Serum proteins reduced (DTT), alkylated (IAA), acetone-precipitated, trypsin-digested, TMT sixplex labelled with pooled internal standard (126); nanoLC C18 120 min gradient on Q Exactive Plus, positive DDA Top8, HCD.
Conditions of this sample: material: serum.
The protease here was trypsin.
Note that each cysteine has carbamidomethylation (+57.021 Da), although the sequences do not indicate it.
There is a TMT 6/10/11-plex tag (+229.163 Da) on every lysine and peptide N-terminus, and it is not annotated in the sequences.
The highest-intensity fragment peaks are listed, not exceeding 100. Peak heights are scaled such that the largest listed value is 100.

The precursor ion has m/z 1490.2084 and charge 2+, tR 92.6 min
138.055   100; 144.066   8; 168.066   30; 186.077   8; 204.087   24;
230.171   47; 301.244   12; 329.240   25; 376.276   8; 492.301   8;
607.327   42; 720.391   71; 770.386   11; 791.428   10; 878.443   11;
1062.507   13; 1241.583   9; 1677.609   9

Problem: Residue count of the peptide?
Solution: Number of residues: 21.

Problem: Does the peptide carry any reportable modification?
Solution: No reportable modification.

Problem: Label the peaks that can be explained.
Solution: 720.391: y4; 230.171: tag ion; 607.327: b3; 329.240: b1; 1062.507: b6; 301.244: a1; 878.443: y6; 770.386: b4; 791.428: y5; 1241.583: y9; 492.301: b2; 376.276: y1

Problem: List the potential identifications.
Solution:
1) VYDYYETDEFAIAEYSAPCSK (confident)

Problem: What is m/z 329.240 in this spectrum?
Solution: m/z 329.240 corresponds to b1, i.e. the first residue (V), charge 1+.

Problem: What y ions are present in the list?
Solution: y1, y4, y5, y6 and y9.

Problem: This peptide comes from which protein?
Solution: Alpha-2-macroglobulin (A2M, A0ABI7YCN6), residues 1439 to 1459.

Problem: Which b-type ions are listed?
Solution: b1, b2, b3, b4 and b6.